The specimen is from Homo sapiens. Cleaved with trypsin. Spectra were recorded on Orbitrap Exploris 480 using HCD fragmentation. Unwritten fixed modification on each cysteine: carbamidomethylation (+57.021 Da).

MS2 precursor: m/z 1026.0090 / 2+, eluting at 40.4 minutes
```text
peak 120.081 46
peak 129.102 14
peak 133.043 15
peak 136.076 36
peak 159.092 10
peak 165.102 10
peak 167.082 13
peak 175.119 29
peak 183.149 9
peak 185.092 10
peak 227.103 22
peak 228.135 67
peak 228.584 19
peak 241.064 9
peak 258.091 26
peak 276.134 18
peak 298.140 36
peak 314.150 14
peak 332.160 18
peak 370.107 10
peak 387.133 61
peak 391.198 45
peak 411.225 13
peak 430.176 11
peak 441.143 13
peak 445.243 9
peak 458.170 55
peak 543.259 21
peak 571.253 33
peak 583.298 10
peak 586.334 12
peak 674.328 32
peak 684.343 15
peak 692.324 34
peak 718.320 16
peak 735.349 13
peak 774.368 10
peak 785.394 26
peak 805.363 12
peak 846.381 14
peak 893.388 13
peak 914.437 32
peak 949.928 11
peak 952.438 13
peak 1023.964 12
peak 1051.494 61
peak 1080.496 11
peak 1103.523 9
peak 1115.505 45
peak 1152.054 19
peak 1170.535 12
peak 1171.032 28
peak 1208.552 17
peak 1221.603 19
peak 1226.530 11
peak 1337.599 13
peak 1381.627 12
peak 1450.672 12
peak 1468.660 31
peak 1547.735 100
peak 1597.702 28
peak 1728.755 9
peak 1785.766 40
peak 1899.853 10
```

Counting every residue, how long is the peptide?
16 residues in total.

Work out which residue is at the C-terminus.
The residue is arginine (R).

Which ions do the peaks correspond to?
immonium F at 120.081, immonium C(cam) at 133.043, immonium Y at 136.076, y1 at 175.119, b2 at 228.135, b3 at 391.198, y5 at 674.328, y12^2 at 774.368, y6 at 805.363, y7 at 952.438, y8 at 1080.496, y9 at 1208.552, y10 at 1337.599, y11 at 1450.672, y12 at 1547.735

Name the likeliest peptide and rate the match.
LNYLPLEQQFMPCLER (very high)

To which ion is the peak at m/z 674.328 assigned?
m/z 674.328 corresponds to y5, i.e. the last 5 residues (PCLER), charge 1+.

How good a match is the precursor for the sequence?
Since the calculated m/z is 1026.0081, the error works out to +0.9 ppm.